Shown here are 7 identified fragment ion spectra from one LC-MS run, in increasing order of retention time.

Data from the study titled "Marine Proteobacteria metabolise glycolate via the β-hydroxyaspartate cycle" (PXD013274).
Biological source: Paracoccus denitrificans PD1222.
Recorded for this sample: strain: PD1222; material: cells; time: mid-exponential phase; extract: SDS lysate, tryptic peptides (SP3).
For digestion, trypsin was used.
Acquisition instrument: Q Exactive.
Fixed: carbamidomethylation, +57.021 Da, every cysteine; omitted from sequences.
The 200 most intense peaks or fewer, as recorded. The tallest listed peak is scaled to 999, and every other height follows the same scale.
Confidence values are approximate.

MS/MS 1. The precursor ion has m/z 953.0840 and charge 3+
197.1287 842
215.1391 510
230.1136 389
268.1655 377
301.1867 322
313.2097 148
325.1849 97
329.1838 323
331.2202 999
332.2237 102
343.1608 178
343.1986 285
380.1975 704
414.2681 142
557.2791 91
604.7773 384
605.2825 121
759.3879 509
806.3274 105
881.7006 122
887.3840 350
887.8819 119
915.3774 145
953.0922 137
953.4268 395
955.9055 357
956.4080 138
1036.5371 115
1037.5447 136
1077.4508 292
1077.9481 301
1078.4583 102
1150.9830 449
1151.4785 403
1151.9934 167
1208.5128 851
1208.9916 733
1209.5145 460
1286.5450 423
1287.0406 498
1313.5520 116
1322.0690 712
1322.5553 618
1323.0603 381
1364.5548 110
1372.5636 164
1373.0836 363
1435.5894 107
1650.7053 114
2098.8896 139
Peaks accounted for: b(2)-H2O (197.1287); b(2) (215.1391); internal TAG (230.1136); b(3)-H2O (268.1655); y(2)-H2O (313.2097); b(4)-H2O (325.1849); internal TAGV (329.1838); y(2) (331.2202); y(2) M+1 (332.2237); internal AGVD (343.1608); b(4) (343.1986); y(7)²⁺ (380.1975); y(11)²⁺ (604.7773); y(11)²⁺ M+1 (605.2825); y(7) (759.3879); y(16)²⁺ (887.3840); y(16)²⁺ M+1 (887.8819); prec³⁺ (953.0922); prec³⁺ M+1 (953.4268); y(17)²⁺ (955.9055); y(17)²⁺ M+1 (956.4080); y(19)²⁺ (1077.4508); y(19)²⁺ M+1 (1077.9481); y(19)²⁺ M+2 (1078.4583); y(20)²⁺ (1150.9830); y(20)²⁺ M+1 (1151.4785); y(21)²⁺ (1208.5128); y(23)²⁺ (1286.5450); y(23)²⁺ M+1 (1287.0406); y(24)-NH3²⁺ (1313.5520); y(24)²⁺ (1322.0690); b(19) (2098.8896)
Best hit: ITAGVDFNEHDYATDNYGDGANADRR
Confidence: 90%
PTMs: none
Elemental formula: C119H173N37O46
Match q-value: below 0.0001

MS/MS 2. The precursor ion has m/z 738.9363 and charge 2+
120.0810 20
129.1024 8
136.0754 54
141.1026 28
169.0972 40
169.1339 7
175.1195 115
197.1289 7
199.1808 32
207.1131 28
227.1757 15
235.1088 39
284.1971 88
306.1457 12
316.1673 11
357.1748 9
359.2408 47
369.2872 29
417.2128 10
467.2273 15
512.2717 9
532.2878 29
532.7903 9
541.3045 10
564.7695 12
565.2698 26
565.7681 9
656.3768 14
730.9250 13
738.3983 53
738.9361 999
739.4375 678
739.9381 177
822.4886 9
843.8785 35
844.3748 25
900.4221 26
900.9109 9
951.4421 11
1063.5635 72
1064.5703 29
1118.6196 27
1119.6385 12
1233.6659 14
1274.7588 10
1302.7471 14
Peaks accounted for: internal PA-CO (141.1026); internal PA (169.0972); y(1) (175.1195); a(2) (199.1808); b(2) (227.1757); b(3) (284.1971); y(3) (359.2408); y(10)-NH3²⁺ (532.2878); y(10)-NH3²⁺ M+1 (532.7903); y(5)-H2O (541.3045); y(6) (656.3768); prec²⁺ (738.9361); prec²⁺ M+1 (739.4375); prec²⁺ M+2 (739.9381); y(10)-NH3 (1063.5635); y(10)-NH3 M+1 (1064.5703); b(11) (1118.6196); y(12)-NH3 (1233.6659); a(13) (1274.7588); b(13) (1302.7471)
Best hit: LLGLPGNRPAEAIR
Confidence: 90%
PTMs: none
Elemental formula: C65H113N21O18
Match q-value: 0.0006

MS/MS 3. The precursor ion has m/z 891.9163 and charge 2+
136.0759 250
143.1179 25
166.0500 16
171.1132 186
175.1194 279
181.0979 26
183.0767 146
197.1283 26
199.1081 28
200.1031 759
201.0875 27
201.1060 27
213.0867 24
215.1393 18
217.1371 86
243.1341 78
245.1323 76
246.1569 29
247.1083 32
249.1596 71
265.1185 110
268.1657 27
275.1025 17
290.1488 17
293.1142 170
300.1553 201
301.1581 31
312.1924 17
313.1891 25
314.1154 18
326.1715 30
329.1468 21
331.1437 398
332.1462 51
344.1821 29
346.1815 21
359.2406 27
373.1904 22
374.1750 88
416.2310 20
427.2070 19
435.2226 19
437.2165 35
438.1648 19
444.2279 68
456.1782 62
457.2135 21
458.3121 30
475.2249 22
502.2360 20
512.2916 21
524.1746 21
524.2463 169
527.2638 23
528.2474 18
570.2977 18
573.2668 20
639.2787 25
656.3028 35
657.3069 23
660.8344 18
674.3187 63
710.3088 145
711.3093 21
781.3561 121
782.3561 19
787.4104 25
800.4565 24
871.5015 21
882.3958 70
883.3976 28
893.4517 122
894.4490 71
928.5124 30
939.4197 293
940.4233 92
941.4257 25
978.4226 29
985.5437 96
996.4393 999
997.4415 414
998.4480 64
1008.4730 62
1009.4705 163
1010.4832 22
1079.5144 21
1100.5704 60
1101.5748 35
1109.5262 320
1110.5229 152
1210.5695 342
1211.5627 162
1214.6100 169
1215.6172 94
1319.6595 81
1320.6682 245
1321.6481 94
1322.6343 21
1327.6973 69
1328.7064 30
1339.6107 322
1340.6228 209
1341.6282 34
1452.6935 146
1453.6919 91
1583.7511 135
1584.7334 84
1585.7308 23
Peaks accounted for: internal LG-CO (143.1179); internal LG (171.1132); y(1) (175.1194); b(2)-NH3 (183.0767); internal TL-H2O (197.1283); b(2) (200.1031); b(2) M+1 (201.1060); internal TL (215.1393); internal ML-CO (217.1371); internal LE (243.1341); internal ML (245.1323); y(2) (290.1488); b(3)-NH3 (314.1154); internal LET-H2O (326.1715); b(3) (331.1437); b(3) M+1 (332.1462); internal LET (344.1821); internal QML (373.1904); internal MLE (374.1750); a(4) (416.2310); b(4)-NH3 (427.2070); y(3) (437.2165); b(4) (444.2279); internal MLET (475.2249); internal QMLE (502.2360); y(4) (524.2463); b(5) (573.2668); b(6)-H2O (656.3028); b(6)-H2O M+1 (657.3069); b(6) (674.3187); y(6) (710.3088); y(6) M+1 (711.3093); y(7) (781.3561); y(7) M+1 (782.3561); b(7) (787.4104); y(8) (882.3958); y(8) M+1 (883.3976); y(9) (939.4197); y(9) M+1 (940.4233); y(9) M+2 (941.4257); y(10)-H2O (978.4226); y(10) (996.4393); y(10) M+1 (997.4415); y(10) M+2 (998.4480); y(11) (1109.5262); y(11) M+1 (1110.5229); y(12) (1210.5695); y(12) M+1 (1211.5627); y(13) (1339.6107); y(13) M+1 (1340.6228); y(13) M+2 (1341.6282); y(14) (1452.6935); y(14) M+1 (1453.6919); y(15) (1583.7511)
Best hit: AQMLETLGGTAGESFDR
Confidence: 99%
PTMs: none
Elemental formula: C74H119N21O28S
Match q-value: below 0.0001
Probably co-isolated: EYYINDGGAQVDVLAR, charge 2, m/z 891.94; its peaks: y(2) (246.1569); b(2) (293.1142); y(3) (359.2406); b(3) (456.1782); y(4) (458.3121); y(8) (871.5015); y(10) (985.5437); y(11) (1100.5704); y(12) (1214.6100); y(13) (1327.6973)

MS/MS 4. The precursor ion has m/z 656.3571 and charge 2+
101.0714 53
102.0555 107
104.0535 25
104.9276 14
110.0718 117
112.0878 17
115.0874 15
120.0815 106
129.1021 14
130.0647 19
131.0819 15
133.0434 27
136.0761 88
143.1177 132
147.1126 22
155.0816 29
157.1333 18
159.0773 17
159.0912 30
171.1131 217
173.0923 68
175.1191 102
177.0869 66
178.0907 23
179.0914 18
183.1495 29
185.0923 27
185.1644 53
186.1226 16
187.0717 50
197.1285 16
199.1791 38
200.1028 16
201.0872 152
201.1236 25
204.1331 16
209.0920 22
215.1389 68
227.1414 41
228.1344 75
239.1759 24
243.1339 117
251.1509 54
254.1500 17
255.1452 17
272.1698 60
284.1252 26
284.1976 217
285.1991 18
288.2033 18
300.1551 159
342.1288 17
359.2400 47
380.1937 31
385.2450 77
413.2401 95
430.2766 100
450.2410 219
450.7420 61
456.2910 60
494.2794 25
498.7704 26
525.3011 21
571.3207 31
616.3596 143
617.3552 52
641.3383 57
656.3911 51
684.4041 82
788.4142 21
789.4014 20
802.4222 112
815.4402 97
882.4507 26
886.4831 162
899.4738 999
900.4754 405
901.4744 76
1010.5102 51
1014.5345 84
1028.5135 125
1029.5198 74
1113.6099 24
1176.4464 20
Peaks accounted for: imm(E) (102.0555); imm(R-NH3) (112.0878); a(2) (143.1177); internal PG (155.0816); internal GE-CO (159.0773); imm(W) (159.0912); b(2) (171.1131); y(1) (175.1191); internal GE (187.0717); internal IE-CO (215.1389); internal IE (243.1339); internal EPG (284.1252); b(3) (284.1976); b(3) M+1 (285.1991); y(2) (288.2033); y(3) (359.2400); a(4) (385.2450); b(4) (413.2401); y(4) (430.2766); y(8)²⁺ (450.2410); y(8)²⁺ M+1 (450.7420); y(5) (616.3596); y(7) (802.4222); y(8) (899.4738); y(8) M+1 (900.4754); y(8) M+2 (901.4744); y(9)-H2O (1010.5102); y(9) (1028.5135); y(9) M+1 (1029.5198)
Best hit: LGIEPGEWAAIR
Confidence: 99%
PTMs: none
Elemental formula: C60H94N16O17
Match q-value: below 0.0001
Probably co-isolated: AEVQAMLDALPR, charge 2, m/z 657.35; its peaks: b(2) (201.0872); y(2) (272.1698); b(3) (300.1551); y(4) (456.2910); y(5) (571.3207); y(6) (684.4041); y(7) (815.4402); y(8) (886.4831); y(9) (1014.5345); y(10) (1113.6099)

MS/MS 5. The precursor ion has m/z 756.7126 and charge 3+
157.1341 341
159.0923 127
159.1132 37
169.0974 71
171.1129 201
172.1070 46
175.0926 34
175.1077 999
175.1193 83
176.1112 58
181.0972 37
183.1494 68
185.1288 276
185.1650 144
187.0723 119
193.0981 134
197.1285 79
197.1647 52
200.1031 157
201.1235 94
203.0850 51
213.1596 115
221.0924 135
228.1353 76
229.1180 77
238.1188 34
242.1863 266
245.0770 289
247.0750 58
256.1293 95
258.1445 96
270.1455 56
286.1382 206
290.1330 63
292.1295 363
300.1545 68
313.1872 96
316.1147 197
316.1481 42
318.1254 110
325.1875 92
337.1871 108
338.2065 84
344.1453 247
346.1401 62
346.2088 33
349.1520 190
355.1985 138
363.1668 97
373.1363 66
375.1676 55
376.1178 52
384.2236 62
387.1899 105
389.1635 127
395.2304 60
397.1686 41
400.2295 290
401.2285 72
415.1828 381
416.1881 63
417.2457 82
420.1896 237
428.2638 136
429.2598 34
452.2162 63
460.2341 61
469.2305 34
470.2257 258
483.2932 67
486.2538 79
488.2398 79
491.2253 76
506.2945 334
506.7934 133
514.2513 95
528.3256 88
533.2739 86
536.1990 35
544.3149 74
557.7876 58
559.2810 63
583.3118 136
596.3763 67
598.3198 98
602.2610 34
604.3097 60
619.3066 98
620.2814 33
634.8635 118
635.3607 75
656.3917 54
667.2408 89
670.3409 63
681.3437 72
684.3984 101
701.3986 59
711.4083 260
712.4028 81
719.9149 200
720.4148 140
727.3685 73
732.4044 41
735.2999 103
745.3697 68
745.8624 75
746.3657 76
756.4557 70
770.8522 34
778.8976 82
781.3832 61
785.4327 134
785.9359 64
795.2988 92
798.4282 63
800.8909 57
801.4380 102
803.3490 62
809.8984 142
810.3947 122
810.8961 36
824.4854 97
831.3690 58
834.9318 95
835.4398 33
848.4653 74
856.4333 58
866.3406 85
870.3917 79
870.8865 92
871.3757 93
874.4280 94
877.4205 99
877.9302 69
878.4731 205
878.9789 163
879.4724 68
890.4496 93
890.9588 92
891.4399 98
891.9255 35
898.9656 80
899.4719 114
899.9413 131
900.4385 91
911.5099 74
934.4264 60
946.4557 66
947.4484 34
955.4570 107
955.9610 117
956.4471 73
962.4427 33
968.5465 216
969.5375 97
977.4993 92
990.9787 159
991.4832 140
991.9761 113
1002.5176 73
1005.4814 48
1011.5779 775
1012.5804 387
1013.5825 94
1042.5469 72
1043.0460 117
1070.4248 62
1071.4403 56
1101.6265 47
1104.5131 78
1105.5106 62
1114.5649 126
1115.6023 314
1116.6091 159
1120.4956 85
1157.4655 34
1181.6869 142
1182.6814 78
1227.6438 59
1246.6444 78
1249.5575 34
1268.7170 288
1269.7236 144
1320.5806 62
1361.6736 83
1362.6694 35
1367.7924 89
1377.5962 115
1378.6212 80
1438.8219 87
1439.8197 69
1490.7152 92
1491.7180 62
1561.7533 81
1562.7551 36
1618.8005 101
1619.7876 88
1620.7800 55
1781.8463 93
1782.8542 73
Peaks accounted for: y(2) (175.1077); y(2) M+1 (176.1112); b(4)-NH3²⁺ (197.1285); internal PAS-H2O (238.1188); b(2) (242.1863); internal PAS (256.1293); internal ASV (258.1445); internal SGF (292.1295); internal QAL (313.1872); internal DEA (316.1147); internal DLS (316.1481); internal GYQ (349.1520); internal PASV (355.1985); internal YQA (363.1668); internal DEAG (373.1363); internal MDE (376.1178); internal KPAS (384.2236); internal AGYQ (420.1896); internal PASVD (470.2257); internal PASVDL (583.3118); b(6) (596.3763); b(13)²⁺ (681.3437); b(7) (711.4083); b(14)²⁺ (745.8624); b(14)²⁺ M+1 (746.3657); b(15)²⁺ (781.3832); b(16)-H2O²⁺ (800.8909); b(16)²⁺ (809.8984); b(16)²⁺ M+1 (810.3947); b(16)²⁺ M+2 (810.8961); b(8) (824.4854); b(17)²⁺ (891.4399); b(9) (911.5099); b(18)-H2O²⁺ (946.4557); b(18)²⁺ (955.4570); b(18)²⁺ M+1 (955.9610); b(10) (968.5465); b(19)²⁺ (990.9787); b(19)²⁺ M+1 (991.4832); b(19)²⁺ M+2 (991.9761); b(11) (1115.6023); b(11) M+1 (1116.6091); b(12) (1246.6444); b(13) (1361.6736); b(13) M+1 (1362.6694); b(14) (1490.7152); b(14) M+1 (1491.7180); b(15) (1561.7533); b(15) M+1 (1562.7551); b(16) (1618.8005); b(17) (1781.8463); b(17) M+1 (1782.8542)
Best hit: IKPASVDLSGFMDEAGYQALVG
Confidence: 99%
PTMs: none
Elemental formula: C101H158N24O33S
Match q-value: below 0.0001

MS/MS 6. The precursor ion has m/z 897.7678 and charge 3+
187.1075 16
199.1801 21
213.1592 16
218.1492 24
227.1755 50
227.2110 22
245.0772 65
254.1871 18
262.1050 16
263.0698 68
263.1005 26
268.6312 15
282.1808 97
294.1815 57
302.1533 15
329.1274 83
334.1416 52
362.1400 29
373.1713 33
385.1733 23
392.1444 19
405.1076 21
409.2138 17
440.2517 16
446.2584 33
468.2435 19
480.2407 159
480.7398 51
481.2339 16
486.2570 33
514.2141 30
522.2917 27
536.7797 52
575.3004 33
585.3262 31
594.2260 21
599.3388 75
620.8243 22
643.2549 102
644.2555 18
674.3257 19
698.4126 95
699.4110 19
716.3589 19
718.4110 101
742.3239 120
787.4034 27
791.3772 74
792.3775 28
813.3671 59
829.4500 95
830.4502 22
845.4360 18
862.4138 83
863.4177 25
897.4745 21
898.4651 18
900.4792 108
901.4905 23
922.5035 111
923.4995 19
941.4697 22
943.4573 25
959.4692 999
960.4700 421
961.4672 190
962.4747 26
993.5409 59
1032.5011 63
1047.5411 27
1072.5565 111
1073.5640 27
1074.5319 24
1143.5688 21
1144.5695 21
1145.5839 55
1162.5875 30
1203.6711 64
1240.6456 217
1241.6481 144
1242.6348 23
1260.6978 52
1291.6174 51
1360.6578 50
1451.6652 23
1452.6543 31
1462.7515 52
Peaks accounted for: a(2) (199.1801); internal IV (213.1592); y(2) (218.1492); b(2) (227.1755); internal DE (245.0772); internal FD (263.1005); internal PAL (282.1808); internal VMA (302.1533); internal CPA (329.1274); internal AFD (334.1416); internal LGSD (373.1713); internal PASE (385.1733); internal FDE (392.1444); internal DEC (405.1076); y(4) (446.2584); b(5)-H2O (468.2435); y(9)²⁺ (480.2407); y(9)²⁺ M+1 (480.7398); b(5) (486.2570); internal PASEE (514.2141); y(10)²⁺ (536.7797); y(5) (575.3004); b(6) (599.3388); y(12)²⁺ (620.8243); internal PASEEE (643.2549); internal PASEEE M+1 (644.2555); b(7) (698.4126); b(7) M+1 (699.4110); y(7) (791.3772); y(7) M+1 (792.3775); b(8) (829.4500); b(8) M+1 (830.4502); y(8) (862.4138); y(8) M+1 (863.4177); b(9) (900.4792); b(9) M+1 (901.4905); y(9)-H2O (941.4697); y(9) (959.4692); y(9) M+1 (960.4700); y(9) M+2 (961.4672); y(9) M+3 (962.4747); b(10) (1047.5411); y(10) (1072.5565); y(10) M+1 (1073.5640); y(11) (1143.5688); y(11) M+1 (1144.5695); b(11) (1162.5875); y(12) (1240.6456); y(12) M+1 (1241.6481); b(12) (1291.6174); b(13) (1451.6652)
Best hit: LLGSDIVMAFDECPALPASEEEVAK
Confidence: 99%
PTMs: only the fixed ones
Elemental formula: C117H187N27O41S2
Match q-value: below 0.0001

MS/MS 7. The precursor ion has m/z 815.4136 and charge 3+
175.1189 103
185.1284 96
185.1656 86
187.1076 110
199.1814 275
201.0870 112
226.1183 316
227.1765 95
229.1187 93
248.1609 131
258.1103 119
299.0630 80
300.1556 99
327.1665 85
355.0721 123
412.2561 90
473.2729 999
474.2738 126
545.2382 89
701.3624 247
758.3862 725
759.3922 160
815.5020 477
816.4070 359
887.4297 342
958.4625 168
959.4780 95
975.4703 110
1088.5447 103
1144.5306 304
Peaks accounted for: a(2) (199.1814); internal AE (201.0870); internal PQ (226.1183); b(2) (227.1765); y(2) (248.1609); internal DAA (258.1103); internal PQT (327.1665); y(4) (473.2729); y(4) M+1 (474.2738); y(6) (701.3624); y(7) (758.3862); y(7) M+1 (759.3922); y(8) (887.4297); y(9) (958.4625); b(9) (975.4703); b(10) (1088.5447); y(11) (1144.5306)
Best hit: ILSMVDGVCLLVDAAEGPMPQTK
Confidence: 90%
PTMs: only the fixed ones
Elemental formula: C105H178N26O34S3
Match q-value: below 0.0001